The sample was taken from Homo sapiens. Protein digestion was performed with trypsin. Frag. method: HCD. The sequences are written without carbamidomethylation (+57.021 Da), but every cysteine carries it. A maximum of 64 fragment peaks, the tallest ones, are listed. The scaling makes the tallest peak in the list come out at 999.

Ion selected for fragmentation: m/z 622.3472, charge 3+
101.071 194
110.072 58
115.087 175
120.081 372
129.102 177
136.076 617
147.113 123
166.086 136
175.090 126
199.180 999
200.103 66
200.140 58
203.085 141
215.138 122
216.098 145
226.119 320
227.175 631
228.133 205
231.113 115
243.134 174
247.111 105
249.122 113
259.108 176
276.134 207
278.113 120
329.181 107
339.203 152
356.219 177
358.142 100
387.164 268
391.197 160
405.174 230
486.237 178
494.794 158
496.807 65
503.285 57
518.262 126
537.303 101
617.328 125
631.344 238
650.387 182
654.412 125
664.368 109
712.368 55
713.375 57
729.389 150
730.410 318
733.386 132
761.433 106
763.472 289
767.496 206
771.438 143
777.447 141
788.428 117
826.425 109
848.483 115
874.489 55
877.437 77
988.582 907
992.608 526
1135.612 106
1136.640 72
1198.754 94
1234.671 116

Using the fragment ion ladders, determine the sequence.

The neutral mass calculated from the precursor m/z 622.3472 and charge 3+ is 1864.020 Da.

Series: y; read from: C-terminus; start: water plus a proton (19.018):
y1 147.113: +128.095 = K
y(n) 537.303: +390.190 = a gap (residues unknown)
y(n) 650.387: +113.084 = L/I
y(n) 763.472: +113.085 = L/I
y(n) 988.582: +225.110 = a gap that could be P + Q
y(n) 1135.612: +147.030 = M(+15.99)
Last y -> MH+ (whole peptide): 729.42 = a gap (residues unknown)

With a proton (1.007) as the starting point, the b ladder from the N-terminus reads:
b2 227.175: +226.168 = tentatively L/I + L/I
b3 356.219: +129.044 = E
b4 503.285: +147.066 = F
b5 631.344: +128.059 = Q
b6 730.410: +99.066 = V

Together the steps give [226.168 Da]EFQVM[Oxidation][225.110 Da]LL[390.190 Da]K, with each open stretch written as its mass. Read L as L or I.

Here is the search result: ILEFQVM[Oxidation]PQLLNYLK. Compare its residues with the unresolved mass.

- IL: calculated 226.168, observed 226.168
- PQ: calculated 225.111, observed 225.110
- NYL: calculated 390.190, observed 390.190
Its calculated mass is 1864.017 Da, and the precursor gives 1864.020.

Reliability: 99%
Assignments: 199.180 a(2) | 988.582 y(8) | 227.175 b(2) | 136.076 Imm-Y | 120.081 Imm-F | 226.119 PQ internal | 730.410 b(6) | 763.472 y(6) | 387.164 EFQ-18 internal | 631.344 b(5) | 405.174 EFQ internal | 276.134 FQ internal | 228.133 QV internal | 101.071 Imm-Q | 650.387 y(5) | 486.237 M[Oxidation]PQL internal | 356.219 b(3) | 129.102 y(1)-18 | 243.134 LE internal | 391.197 LNY internal | 494.794 y(8)(2+) | 339.203 PQL internal | 729.389 PQLLNY internal | 518.262 LEFQ internal | 147.113 y(1) | 215.138 LE-28 internal | 278.113 NY internal | 1135.612 y(9) | 247.111 VM[Oxidation] internal | 537.303 y(4) | 200.140 QV-28 internal | 503.285 b(4)